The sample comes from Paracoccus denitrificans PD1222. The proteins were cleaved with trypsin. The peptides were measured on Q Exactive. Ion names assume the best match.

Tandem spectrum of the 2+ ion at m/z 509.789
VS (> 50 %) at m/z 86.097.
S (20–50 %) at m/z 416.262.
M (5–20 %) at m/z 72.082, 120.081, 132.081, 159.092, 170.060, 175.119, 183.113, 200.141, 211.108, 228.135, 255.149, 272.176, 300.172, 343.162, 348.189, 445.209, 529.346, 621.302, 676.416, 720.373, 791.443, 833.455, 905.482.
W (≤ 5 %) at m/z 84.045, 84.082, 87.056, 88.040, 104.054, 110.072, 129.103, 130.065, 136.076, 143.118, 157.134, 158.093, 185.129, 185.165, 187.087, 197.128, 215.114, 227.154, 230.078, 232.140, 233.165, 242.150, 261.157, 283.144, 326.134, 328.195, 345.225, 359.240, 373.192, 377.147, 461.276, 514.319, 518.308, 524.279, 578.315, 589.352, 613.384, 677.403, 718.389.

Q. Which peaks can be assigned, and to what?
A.
- y1 +R, 175.119
- y2 +G, 232.140
- y3 +L, 345.225
- y4 +A, 416.262
- y5 +I, 529.346
- y6 +F, 676.416
- y7 +D, 791.443
- y8 +N, 905.482
- b2 +LN, 228.135
- b3 +D, 343.162
- y1-NH3, 158.093
- y2-NH3, 215.114
- y3-NH3, 328.195
- b2-NH3, 211.108
- b3-NH3, 326.134
- a2, 200.141
- internal-IA-CO, 157.134
- internal-IA, 185.129
- internal-ND, 230.078
- internal-ALG, 242.150
- internal-NDF, 377.147
- immonium L/I, 86.097
- immonium N, 87.056
- immonium D, 88.040
- immonium F, 120.081

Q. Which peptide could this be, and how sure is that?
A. LNDFIALGR
P(correct): 0.99
Apparently also in the isolation window: WLVC[+57.0215]LSGGK, 2+, precursor 510.27. Ions: y3 261.157, b2 300.172, y4 348.189, y5 461.276, y6 621.302, y7 720.373, y8 833.455